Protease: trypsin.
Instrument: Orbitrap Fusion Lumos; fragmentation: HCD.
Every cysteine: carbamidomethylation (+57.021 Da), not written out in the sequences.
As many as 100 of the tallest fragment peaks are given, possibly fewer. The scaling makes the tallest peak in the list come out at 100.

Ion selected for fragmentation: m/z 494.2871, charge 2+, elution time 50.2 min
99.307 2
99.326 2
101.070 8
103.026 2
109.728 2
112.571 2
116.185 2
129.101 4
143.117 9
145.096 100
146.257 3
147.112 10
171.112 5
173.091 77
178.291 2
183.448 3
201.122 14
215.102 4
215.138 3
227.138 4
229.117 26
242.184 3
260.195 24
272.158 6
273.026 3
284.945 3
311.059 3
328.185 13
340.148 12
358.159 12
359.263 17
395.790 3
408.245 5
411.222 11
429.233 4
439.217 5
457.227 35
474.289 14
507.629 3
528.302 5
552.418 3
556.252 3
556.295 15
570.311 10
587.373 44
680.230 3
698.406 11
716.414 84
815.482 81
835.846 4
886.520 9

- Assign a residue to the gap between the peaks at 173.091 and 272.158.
  A residue mass of 99.068, that of valine (V), matches the observed gap of 99.067.

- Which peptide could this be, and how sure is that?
  * TAVELDVLK, 99%

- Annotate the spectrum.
  129.101 -> y1-H2O, 143.117 -> int AV-CO, 145.096 -> a2, 147.112 -> y1, 171.112 -> int AV, 173.091 -> b2, 201.122 -> int VE-CO, 215.102 -> int DV, 229.117 -> int VE, 242.184 -> y2-H2O, 260.195 -> y2, 272.158 -> b3, 328.185 -> int LDV, 340.148 -> int ELD-H2O, 358.159 -> int ELD, 359.263 -> y3, 408.245 -> y7^2, 457.227 -> int VELD, 474.289 -> y4, 587.373 -> y5, 698.406 -> y6-H2O, 716.414 -> y6, 815.482 -> y7, 886.520 -> y8